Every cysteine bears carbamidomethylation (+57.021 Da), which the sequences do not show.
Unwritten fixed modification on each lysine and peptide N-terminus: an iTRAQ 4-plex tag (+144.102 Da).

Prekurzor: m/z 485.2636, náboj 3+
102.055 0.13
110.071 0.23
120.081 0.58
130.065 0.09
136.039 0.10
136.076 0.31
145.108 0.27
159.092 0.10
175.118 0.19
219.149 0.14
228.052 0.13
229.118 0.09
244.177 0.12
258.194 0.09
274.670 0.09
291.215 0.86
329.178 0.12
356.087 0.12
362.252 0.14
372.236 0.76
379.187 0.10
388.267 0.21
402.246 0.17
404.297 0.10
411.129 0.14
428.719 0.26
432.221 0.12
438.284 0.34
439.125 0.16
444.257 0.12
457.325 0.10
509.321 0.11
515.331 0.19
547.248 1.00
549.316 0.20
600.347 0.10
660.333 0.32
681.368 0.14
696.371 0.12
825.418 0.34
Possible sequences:
1. SAEDLLDQFK: firm
Modifications: only the fixed ones
Molecular formula: C59[13C]6H104N14[15N]2O21
Theoretical neutral mass: 1452.7704 Da
Mass error: -1.0 ppm
Bond coverage: 6 of 9
Source protein: Cytoplasmic dynein 2 heavy chain 1 (Dync2h1, Q45VK7)
Location: 519-528
Neutral mass: 1452.769 Da
Order not shown by the fragments: S1-E3, D7-Q8
Labelled peaks: imm(E) 102.055, imm(F) 120.081, whole tag 145.108, y1 291.215, b3 432.221, y2 438.284, b4 547.248, y3-NH3 549.316, b5 660.333, y4 681.368

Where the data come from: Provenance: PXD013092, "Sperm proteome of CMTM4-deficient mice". Taxonomy: Mus musculus. Conditions of this sample: material: sperm; itraq mix: Cmtm4 knockout and wild type. Enzymatic digestion was performed using trypsin. The experiment used Q Exactive as its mass spectrometer.